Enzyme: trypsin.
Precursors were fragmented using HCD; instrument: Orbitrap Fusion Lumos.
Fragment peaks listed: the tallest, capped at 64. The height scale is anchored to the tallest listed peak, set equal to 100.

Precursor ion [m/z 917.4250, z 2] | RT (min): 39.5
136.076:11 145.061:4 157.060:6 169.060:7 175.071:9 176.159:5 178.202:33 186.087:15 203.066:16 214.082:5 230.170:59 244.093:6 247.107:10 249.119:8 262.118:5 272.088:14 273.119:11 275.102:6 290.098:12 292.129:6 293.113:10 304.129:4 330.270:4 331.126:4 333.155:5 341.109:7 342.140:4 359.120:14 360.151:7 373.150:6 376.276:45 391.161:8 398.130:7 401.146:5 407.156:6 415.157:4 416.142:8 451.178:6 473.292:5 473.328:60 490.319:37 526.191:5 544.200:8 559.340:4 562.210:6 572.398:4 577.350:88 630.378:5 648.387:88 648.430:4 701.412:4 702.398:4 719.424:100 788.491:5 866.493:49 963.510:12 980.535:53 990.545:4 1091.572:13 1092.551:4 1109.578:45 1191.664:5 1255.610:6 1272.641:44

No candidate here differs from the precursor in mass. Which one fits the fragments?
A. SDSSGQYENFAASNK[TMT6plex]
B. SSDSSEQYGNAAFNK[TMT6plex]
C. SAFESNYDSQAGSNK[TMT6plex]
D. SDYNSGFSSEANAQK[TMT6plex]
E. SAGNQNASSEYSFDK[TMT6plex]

Option A, SDSSGQYENFAASNK[TMT6plex]. The counts of b and y ions that match are 12 for A, 4 for B, 3 for C, 2 for D and 1 for E.

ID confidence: 0.99
Peak identities: y1 376.276 | y2 490.319 | y3 577.350 | y4 648.387 | y5 719.424 | y6 866.493 | y7 980.535 | y8 1109.578 | y9 1272.641 | b2 203.066 | b3 290.098 | b6 562.210 | y2-NH3 473.292 | y3-H2O 559.340 | y4-H2O 630.378 | y5-H2O 701.412 | y5-NH3 702.398 | y7-NH3 963.510 | y8-H2O 1091.572 | y8-NH3 1092.551 | y9-NH3 1255.610 | b3-H2O 272.088 | b4-H2O 359.120 | b5-H2O 416.142 | b6-H2O 544.200 | a2 175.071 | internal-SG 145.061 | internal-GQ 186.087 | internal-EN 244.093 | internal-NF 262.118 | internal-SGQ 273.119 | internal-YE-H2O 275.102 | internal-QY 292.129 | internal-YE 293.113 | internal-NFA 333.155 | internal-SSGQ 360.151 | internal-ENF-H2O 373.150 | internal-ENF 391.161 | internal-YEN 407.156 | imm. Y 136.076 | tag ion 230.170